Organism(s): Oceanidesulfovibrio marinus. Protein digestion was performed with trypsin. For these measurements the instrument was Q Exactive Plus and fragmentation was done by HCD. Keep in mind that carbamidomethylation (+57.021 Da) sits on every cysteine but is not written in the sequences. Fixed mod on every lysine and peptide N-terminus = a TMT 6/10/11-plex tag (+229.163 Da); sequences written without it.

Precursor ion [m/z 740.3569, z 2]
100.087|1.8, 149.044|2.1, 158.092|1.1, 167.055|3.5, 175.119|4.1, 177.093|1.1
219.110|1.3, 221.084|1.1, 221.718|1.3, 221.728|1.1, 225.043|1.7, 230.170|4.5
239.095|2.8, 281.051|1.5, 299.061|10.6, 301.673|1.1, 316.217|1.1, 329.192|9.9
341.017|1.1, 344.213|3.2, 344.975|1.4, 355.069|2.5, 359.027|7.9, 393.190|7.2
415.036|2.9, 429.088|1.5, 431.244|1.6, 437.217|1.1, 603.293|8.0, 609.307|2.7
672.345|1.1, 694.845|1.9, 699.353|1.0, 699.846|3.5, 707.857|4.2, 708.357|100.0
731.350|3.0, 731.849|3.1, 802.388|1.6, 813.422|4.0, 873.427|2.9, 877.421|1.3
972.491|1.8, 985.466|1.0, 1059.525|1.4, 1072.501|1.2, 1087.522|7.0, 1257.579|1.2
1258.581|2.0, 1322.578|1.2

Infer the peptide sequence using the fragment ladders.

The precursor is at m/z 740.3569, its charge is 2+, and its neutral mass is 1478.699 Da.

Beginning at water plus a proton (19.018), read the y ions from the C-terminus:
y1 175.119: +156.101 = R
y3 393.190: +218.071 = a gap that could be A + M(+15.99), or M + S
y 877.421: +484.231 = a gap, not read here
From the last y ion to the intact peptide (MH+): 602.29 = a gap, not read here

b series, N-terminal end first, starting from the mass of a proton (1.007):
b1 344.213: +343.206 = N with the terminal +229.16
b2 431.244: +87.031 = S
b4 603.293: +172.049 = a gap that could be D + G
b5 731.350: +128.057 = Q
b6 802.388: +71.038 = A
b7 873.427: +71.039 = A
b8 972.491: +99.064 = V
b9 1087.522: +115.031 = D
From: last b ion; to: whole peptide (MH+ - H2O); difference: 374.17 = a gap, not read here

What the steps support is NS<gap 172.049>QAAVD<gap 218.071>R; they leave the rest open.

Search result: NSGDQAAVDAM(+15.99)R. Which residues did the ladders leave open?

172.049 Da is GD, whose residues add up to 172.048.
218.071 Da is AM(+15.99), whose residues add up to 218.073.
The whole peptide comes to 1478.699 Da, against 1478.699 measured.

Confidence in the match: 99%
Peak annotations: y1-NH3 (158.092) | y1 (175.119) | intact tag (230.170) | a1 (316.217) | y3-CH4SO (329.192) | b1 (344.213) | y3 (393.190) | b2 (431.244) | b4 (603.293) | p-CH4SO(2+) (708.357) | b5 (731.350) | p-NH3(2+) (731.849) | b6 (802.388) | y8-CH4SO (813.422) | b7 (873.427) | y8 (877.421) | b8 (972.491) | y10-CH4SO (985.466) | a9 (1059.525) | y11-CH4SO (1072.501) | b9 (1087.522)